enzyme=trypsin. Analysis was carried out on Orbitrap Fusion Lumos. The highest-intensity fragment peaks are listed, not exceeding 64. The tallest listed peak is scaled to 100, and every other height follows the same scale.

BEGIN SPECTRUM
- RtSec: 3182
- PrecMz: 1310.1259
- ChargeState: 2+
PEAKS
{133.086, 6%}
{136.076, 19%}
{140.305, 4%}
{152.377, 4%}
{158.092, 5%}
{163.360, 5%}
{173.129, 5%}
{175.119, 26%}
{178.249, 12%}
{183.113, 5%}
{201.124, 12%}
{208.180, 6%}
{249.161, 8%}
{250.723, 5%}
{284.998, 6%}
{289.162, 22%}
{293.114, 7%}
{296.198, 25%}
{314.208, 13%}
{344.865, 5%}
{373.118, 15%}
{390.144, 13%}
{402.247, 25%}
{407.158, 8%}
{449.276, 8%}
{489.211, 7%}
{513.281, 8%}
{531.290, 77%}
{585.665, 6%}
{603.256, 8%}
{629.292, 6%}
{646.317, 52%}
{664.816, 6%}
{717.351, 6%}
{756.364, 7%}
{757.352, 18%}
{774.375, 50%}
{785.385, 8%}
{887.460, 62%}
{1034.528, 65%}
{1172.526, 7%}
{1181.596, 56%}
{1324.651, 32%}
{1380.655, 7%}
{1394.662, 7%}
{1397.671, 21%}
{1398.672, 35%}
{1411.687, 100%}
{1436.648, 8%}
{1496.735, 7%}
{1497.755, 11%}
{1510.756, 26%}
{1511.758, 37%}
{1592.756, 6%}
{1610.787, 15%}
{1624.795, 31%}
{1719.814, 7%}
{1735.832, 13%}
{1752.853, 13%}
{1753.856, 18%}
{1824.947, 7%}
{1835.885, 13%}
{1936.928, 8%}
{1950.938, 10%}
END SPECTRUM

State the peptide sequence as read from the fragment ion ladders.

The 2+ precursor at m/z 1310.1259 corresponds to a neutral mass of 2618.237 Da.

In the y series, reading runs from the C-terminus and begins at water plus a proton (19.018):
y1 175.119: +156.101 = R
y2 289.162: +114.043 = N
y3 402.247: +113.085 = L/I
y4 531.290: +129.043 = E
y5 646.317: +115.027 = D
y6 774.375: +128.058 = Q
y7 887.460: +113.085 = L/I
y8 1034.528: +147.068 = F
y9 1181.596: +147.068 = F
y10 1324.651: +143.055 = E(+14.02)
y11 1411.687: +87.036 = S
y12 1510.756: +99.069 = V
y13 1624.795: +114.039 = N
y14 1752.853: +128.058 = Q
How far from the last y ion to MH+? 866.39 = an unresolved gap

From a start of one proton (1.007), the b ions read from the N-terminal end:
b2 201.124: +200.117 = a gap, perhaps L/I + S, or T + V
b3 314.208: +113.084 = L/I

Across the two ladders, b 314.208 to the complement of y 1752.853: 553.19 = an unresolved gap

Together the steps give [200.117]L[553.19]QNVSE[Methyl]FFLQDELNR, with each open stretch written as its mass. Read L as L or I.

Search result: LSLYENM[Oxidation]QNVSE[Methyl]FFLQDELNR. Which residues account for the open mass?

The gap of 200.117 is LS, calculated 200.116.
The gap of 553.19 is YENM[Oxidation], calculated 553.184.
Whole peptide: calculated 2618.232 Da, measured 2618.237.

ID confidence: probable
Identified fragments: 136.076 [imm Y] | 158.092 [y1-NH3] | 173.129 [a2] | 175.119 [y1] | 183.113 [b2-H2O] | 201.124 [b2] | 289.162 [y2] | 293.114 [internal YE] | 296.198 [b3-H2O] | 314.208 [b3] | 390.144 [internal NM[Oxidation]Q] | 402.247 [y3] | 407.158 [internal YEN] | 489.211 [internal M[Oxidation]QNV] | 513.281 [y4-H2O] | 531.290 [y4] | 629.292 [y5-NH3] | 646.317 [y5] | 756.364 [y6-H2O] | 757.352 [y6-NH3] | 774.375 [y6] | 887.460 [y7] | 1034.528 [y8] | 1181.596 [y9] | 1324.651 [y10] | 1394.662 [y11-NH3] | 1411.687 [y11] | 1510.756 [y12] | 1511.758 [y12 iso1] | 1624.795 [y13] | 1735.832 [y14-NH3] | 1752.853 [y14] | 1753.856 [y14 iso1] | 1835.885 [y15-CH4SO]